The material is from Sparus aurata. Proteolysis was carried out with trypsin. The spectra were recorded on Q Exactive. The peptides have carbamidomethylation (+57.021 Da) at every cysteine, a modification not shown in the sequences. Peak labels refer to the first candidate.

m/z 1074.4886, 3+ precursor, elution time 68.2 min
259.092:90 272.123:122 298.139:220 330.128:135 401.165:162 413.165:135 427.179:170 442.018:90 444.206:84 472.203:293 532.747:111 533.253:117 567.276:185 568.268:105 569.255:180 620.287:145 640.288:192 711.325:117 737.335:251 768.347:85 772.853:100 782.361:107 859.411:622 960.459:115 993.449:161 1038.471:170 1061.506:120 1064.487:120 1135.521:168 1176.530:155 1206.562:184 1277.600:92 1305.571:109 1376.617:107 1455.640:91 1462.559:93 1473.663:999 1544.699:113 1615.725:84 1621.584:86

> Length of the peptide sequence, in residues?
34 amino acid residues.

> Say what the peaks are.
259.092 [internal EE], 272.123 [b3], 298.139 [internal EAP], 330.128 [internal AEE], 401.165 [b4], 413.165 [internal PAED], 427.179 [internal EEAP], 444.206 [a5], 472.203 [b5], 533.253 [y5], 567.276 [internal PPTEAA], 569.255 [b6], 620.287 [y6], 737.335 [y15 2+], 772.853 [y16 2+], 859.411 [y9], 960.459 [y10], 1038.471 [b11], 1061.506 [y11], 1135.521 [b12], 1176.530 [y12], 1206.562 [b13], 1305.571 [y13], 1376.617 [y14], 1455.640 [y15-H2O], 1473.663 [y15], 1544.699 [y16], 1615.725 [y17]

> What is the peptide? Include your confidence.
AAEEAPPTEAAPAEEAAAAPAEDTTPAASEGEAK - confident, 99%

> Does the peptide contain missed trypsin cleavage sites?
Count: 0.